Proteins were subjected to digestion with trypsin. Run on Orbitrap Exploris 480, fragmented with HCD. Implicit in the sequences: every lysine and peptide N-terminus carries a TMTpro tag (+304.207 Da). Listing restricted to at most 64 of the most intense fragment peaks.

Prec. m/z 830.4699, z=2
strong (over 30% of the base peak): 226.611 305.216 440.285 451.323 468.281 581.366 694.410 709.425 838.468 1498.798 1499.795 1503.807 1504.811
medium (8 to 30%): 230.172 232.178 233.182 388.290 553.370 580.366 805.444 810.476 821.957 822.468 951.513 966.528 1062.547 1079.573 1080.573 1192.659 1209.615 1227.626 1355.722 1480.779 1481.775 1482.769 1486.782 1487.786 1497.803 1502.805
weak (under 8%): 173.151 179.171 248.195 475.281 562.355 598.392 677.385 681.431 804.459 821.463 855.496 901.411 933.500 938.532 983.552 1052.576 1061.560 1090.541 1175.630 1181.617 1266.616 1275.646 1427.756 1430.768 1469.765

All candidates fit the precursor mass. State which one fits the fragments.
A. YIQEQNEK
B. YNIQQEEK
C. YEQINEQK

The answer is YIQEQNEK, option A. In terms of matched b and y ions, the counts are 14 for A, 7 for B and 6 for C.

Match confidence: high
Matched peaks: y1 at 451.323, y2 at 580.366, y3 at 694.410, y4 at 822.468, y5 at 951.513, y6 at 1079.573, y7 at 1192.659, b1 at 468.281, b2 at 581.366, b3 at 709.425, b4 at 838.468, b5 at 966.528, b6 at 1080.573, b7 at 1209.615, y2-H2O at 562.355, y3-NH3 at 677.385, y4-H2O at 804.459, y4-NH3 at 805.444, y5-H2O at 933.500, y6-H2O at 1061.560, y7-NH3 at 1175.630, a1 at 440.285, a2 at 553.370, a3 at 681.431, a4 at 810.476, a5 at 938.532, a6 at 1052.576, a7 at 1181.617, p-H2O++ at 821.463, p-NH3++ at 821.957, cleaved tag at 305.216